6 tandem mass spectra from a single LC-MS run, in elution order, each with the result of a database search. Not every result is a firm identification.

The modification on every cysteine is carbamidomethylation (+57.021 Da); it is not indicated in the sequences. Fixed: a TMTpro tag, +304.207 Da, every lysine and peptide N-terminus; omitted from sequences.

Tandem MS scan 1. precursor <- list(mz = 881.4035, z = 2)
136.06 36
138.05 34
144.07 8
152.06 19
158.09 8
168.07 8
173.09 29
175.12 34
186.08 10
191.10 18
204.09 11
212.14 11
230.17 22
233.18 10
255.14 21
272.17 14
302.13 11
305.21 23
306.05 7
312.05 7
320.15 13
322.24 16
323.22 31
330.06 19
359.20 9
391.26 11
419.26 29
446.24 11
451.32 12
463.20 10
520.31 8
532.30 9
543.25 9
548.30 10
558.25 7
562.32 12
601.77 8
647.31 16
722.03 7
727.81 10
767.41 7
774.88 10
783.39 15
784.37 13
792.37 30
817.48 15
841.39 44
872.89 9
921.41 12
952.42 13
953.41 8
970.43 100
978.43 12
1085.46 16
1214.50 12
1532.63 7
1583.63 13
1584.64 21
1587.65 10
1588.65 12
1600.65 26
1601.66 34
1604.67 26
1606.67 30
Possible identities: {"NEEDEGHSNSSPR": "very strong"}
Chemical formula: C63[13C]7H109N21[15N]2O30
Share of listed intensity explained: 45%
From protein: Heterogeneous nuclear ribonucleoprotein D0 (Hnrnpd, Q60668)
Marked peaks: y1 (175.12) | y2 (272.17) | y3 (359.20) | y4 (446.24) | y6 (647.31) | y7 (784.37) | y8 (841.39) | y9 (970.43) | y10 (1085.46) | y11 (1214.50) | b1 (419.26) | b2 (548.30) | b4 (792.37) | b5 (921.41) | b6 (978.43) | b7++ (558.25) | b8++ (601.77) | y1-NH3 (158.09) | y2-NH3 (255.14) | y5-NH3 (543.25) | y9-H2O (952.42) | y9-NH3 (953.41) | a1 (391.26) | a2 (520.31) | p-NH3++ (872.89) | intact tag (305.21)

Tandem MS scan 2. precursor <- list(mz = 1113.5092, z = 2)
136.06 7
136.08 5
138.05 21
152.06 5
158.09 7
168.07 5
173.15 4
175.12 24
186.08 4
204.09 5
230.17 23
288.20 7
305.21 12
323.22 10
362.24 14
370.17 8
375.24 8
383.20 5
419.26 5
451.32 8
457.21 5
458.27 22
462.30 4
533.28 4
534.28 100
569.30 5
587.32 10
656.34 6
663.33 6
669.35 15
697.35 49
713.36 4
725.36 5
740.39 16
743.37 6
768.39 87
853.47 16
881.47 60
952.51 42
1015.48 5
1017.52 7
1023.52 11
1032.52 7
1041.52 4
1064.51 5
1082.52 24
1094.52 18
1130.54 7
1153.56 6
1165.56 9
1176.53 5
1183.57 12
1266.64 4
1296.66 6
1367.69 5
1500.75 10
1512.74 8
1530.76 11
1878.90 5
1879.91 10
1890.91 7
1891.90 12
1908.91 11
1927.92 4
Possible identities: {"GGDYALAPGS[Phospho]QSSEM[Oxidation]SLR": "weak", "GGDYALAPGSQSS[Phospho]EM[Oxidation]SLR": "very weak", "GGDYALAPGSQS[Phospho]SEM[Oxidation]SLR": "very weak"}
Marked peaks for the first candidate: y1 (175.12) | y2 (288.20) | y3 (375.24) | b1 (362.24) | b2 (419.26) | b3 (534.28) | b4 (697.35) | b5 (768.39) | b6 (881.47) | b7 (952.51) | y1-NH3 (158.09) | y4-CH4SO (458.27) | y5-CH4SO (587.32) | y11-H3PO4 (1176.53) | a4 (669.35) | a5 (740.39) | a6 (853.47) | p-H3PO4++ (1064.51) | imm Y (136.08) | intact tag (305.21)

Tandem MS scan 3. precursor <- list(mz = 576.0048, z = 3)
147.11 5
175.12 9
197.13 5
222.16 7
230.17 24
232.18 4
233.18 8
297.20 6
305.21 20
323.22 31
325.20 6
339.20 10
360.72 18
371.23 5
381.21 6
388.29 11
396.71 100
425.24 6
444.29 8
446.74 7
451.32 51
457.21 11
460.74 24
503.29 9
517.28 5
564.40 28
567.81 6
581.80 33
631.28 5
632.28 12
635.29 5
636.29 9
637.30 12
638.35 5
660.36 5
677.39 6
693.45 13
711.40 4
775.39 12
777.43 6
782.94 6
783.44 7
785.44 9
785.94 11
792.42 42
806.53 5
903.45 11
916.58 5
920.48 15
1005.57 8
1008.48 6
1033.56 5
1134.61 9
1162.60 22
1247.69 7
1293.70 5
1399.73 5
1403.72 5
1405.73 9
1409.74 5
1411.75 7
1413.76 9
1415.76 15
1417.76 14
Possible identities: {"RSEDQIELK": "very strong"}
Chemical formula: C62[13C]14H130N16[15N]4O24
Share of listed intensity explained: 55%
From protein: Regulation of nuclear pre-mRNA domain-containing protein 2 (Rprd2, Q6NXI6)
Marked peaks: y1 (451.32) | y2 (564.40) | y3 (693.45) | y4 (806.53) | b3 (677.39) | b3++ (339.20) | b4 (792.42) | b4++ (396.71) | b5 (920.48) | b5++ (460.74) | b6 (1033.56) | b6++ (517.28) | b7 (1162.60) | b7++ (581.80) | b8++ (638.35) | y5-H2O (916.58) | y8-H2O (1247.69) | b3-NH3 (660.36) | b4-NH3 (775.39) | b5-NH3 (903.45) | a6 (1005.57) | a7 (1134.61) | intact tag (305.21)

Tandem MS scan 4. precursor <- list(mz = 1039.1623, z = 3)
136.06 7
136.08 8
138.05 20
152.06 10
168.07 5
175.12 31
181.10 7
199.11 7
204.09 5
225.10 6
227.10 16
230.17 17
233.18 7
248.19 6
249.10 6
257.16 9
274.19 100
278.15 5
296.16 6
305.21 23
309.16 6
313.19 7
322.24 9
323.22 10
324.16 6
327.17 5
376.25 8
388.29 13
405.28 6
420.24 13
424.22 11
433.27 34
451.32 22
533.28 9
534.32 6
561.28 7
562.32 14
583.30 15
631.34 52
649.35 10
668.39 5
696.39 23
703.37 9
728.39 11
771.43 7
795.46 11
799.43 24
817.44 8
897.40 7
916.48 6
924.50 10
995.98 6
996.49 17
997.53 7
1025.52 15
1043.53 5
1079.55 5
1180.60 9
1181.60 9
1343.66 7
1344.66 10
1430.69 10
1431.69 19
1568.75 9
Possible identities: {"QES[Phospho]PAPEPSIQHSYTYNVSNLDVR": "weak", "QESPAPEPS[Phospho]IQHSYTYNVSNLDVR": "weak"}
From protein: Histone-lysine N-methyltransferase 2D (Kmt2d, Q6PDK2)
Marked peaks for the first candidate: y1 (175.12) | y2 (274.19) | y6 (703.37) | y8 (916.48) | y9 (1079.55) | y10 (1180.60) | y11 (1343.66) | y12 (1430.69) | b1 (433.27) | b2 (562.32) | b5 (897.40) | y2-NH3 (257.16) | b3-H3PO4 (631.34) | b4-H3PO4 (728.39) | b5-H3PO4 (799.43) | b7-H3PO4 (1025.52) | a1 (405.28) | a2 (534.32) | int(PE-CO) (199.11) | int(HS) (225.10) | int(PE) (227.10) | int(PEP) (324.16) | imm Y (136.08) | intact tag (305.21) | y10 isotope (1181.60) | y11 isotope (1344.66)

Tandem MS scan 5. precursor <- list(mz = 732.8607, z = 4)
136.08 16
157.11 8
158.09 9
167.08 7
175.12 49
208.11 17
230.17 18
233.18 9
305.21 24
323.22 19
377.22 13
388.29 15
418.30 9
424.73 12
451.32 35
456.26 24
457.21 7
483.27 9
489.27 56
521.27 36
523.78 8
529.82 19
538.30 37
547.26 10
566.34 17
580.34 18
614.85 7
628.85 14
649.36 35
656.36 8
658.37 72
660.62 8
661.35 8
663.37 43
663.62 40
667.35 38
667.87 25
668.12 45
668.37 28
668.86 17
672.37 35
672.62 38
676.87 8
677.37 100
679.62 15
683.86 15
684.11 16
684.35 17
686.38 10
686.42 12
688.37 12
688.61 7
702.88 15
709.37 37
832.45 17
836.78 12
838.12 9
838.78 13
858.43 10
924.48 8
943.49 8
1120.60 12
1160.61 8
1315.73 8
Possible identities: {"LRELAGNTSS[Phospho]PPLS[Phospho]PGRPSPM[Oxidation]QR": "moderate", "LRELAGNTS[Phospho]SPPLS[Phospho]PGRPSPM[Oxidation]QR": "very weak"}
From protein: BCL11 transcription factor A (Bcl11a, Q9QYE3)
Marked peaks for the first candidate: y1 (175.12) | y4 (547.26) | y9++ (521.27) | b1 (418.30) | b7++ (529.82) | b8++ (580.34) | y1-H2O (157.11) | y1-NH3 (158.09) | y4-CH4SO (483.27) | y6-CH4SO (667.35) | y9-CH4SO++ (489.27) | y13-H3PO4++ (709.37) | b3-NH3 (686.42) | b9-H2O++ (614.85) | b10-H3PO4 (1315.73) | b10-H3PO4++ (658.37) | intact tag (305.21)

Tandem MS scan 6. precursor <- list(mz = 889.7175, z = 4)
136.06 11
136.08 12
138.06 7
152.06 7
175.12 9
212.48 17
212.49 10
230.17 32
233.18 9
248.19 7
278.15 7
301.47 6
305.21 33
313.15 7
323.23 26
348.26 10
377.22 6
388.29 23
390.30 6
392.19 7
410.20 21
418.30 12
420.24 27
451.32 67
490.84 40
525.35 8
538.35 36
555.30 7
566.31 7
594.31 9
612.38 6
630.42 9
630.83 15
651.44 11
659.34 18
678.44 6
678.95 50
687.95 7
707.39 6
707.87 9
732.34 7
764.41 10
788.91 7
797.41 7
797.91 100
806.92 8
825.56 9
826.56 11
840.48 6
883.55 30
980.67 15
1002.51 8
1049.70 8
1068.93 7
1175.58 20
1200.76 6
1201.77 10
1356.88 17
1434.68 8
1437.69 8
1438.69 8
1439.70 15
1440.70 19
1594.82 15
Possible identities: {"DSSLGPGRGEGPPT[Phospho]PPSQPPLS[Phospho]PKK": "very strong"}
Chemical formula: C132[13C]21H252N34[15N]6O51P2
Share of listed intensity explained: 54%
From protein: Phosphatidylinositol 3,4,5-trisphosphate 5-phosphatase 1 (Inpp5d, Q9ES52)
Marked peaks: y1 (451.32) | y3 (980.67) | y3++ (490.84) | b1 (420.24) | b3 (594.31) | b4 (707.39) | b5 (764.41) | b9++ (566.31) | b10++ (630.83) | b11++ (659.34) | b12++ (707.87) | y4-H3PO4 (1049.70) | y4-H3PO4++ (525.35) | y6-H3PO4++ (630.42) | y7-H3PO4 (1356.88) | y7-H3PO4++ (678.95) | y11-H3PO4++ (883.55) | b14-H3PO4 (1594.82) | b14-H3PO4++ (797.91) | b18-H3PO4++ (1002.51) | int(PSQ) (313.15) | int(PPSQ) (410.20) | intact tag (305.21)

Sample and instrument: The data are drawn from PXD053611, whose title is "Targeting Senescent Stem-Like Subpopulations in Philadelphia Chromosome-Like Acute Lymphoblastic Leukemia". Source species: Mus musculus. The study looks for mechanisms of therapeutic escape in CRLF2-rearranged Ph-like acute lymphoblastic leukemia patient-derived xenografts treated in vivo with the JAK inhibitor ruxolitinib. Leukemia cells harvested at five treatment timepoints from two xenograft models were combined in one TMT16 phosphoproteomics pool. The pool was fractionated, and each run is one fraction. Conditions of this sample: run type: fraction series; material: leukemia cells from xenograft; health: CRLF2-rearranged Ph-like B-cell acute lymphoblastic leukemia; treatment: ruxolitinib in vivo; extract: TiO2 phosphopeptide enrichment; mixed channels: ruxolitinib 0, 3, 7, 28, 56 days in two xenograft models; fraction: 16. Peptides were generated by digestion with trypsin. Instrument used: Q Exactive HF. Fragmentation used: HCD.